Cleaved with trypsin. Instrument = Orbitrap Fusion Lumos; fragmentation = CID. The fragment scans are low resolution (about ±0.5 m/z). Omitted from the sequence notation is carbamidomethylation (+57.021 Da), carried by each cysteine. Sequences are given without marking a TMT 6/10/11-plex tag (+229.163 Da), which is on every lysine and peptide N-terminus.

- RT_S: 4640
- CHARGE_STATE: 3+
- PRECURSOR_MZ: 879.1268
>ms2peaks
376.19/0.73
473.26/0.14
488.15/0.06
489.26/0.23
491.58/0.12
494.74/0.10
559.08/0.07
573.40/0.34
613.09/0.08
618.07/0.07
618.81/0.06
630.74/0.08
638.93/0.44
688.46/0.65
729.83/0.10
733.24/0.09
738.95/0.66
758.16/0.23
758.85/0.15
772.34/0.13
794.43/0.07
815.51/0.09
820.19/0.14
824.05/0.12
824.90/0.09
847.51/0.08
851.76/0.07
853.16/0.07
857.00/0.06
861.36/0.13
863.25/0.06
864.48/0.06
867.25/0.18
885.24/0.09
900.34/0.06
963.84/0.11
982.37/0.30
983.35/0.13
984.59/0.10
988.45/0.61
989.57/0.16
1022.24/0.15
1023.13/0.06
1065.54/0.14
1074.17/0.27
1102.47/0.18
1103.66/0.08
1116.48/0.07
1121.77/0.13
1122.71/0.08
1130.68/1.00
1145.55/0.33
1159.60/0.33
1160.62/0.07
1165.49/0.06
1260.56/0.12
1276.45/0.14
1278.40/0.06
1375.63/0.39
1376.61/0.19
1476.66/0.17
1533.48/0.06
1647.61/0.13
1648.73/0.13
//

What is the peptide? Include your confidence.
EEAPNLVYMVTGNPASDEIK
Match confidence: high, 99%
Other candidates: none in contention

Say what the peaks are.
{"y1": 376.19, "b2": 488.15, "y2": 489.26, "y7²⁺": 494.74, "b3": 559.08, "b8²⁺": 573.40, "y10²⁺": 630.74, "b9²⁺": 638.93, "b10²⁺": 688.46, "b11-H2O²⁺": 729.83, "y4": 733.24, "b11²⁺": 738.95, "b13-H2O²⁺": 815.51, "b7": 982.37, "b7 isotope": 983.35, "y7": 988.45, "y7 isotope": 989.57, "b18²⁺": 1074.17, "y8": 1102.47, "y8 isotope": 1103.66, "b19²⁺": 1130.68, "b8": 1145.55, "y9": 1159.60, "y9 isotope": 1160.62, "y10": 1260.56, "b9": 1276.45, "b10": 1375.63, "b10 isotope": 1376.61, "b11": 1476.66, "b13": 1647.61, "b13 isotope": 1648.73}

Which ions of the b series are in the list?
b2, b3, b7, b8, b9, b10, b11, b13, b18 and b19.

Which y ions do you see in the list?
y1, y2, y4, y7, y8, y9 and y10.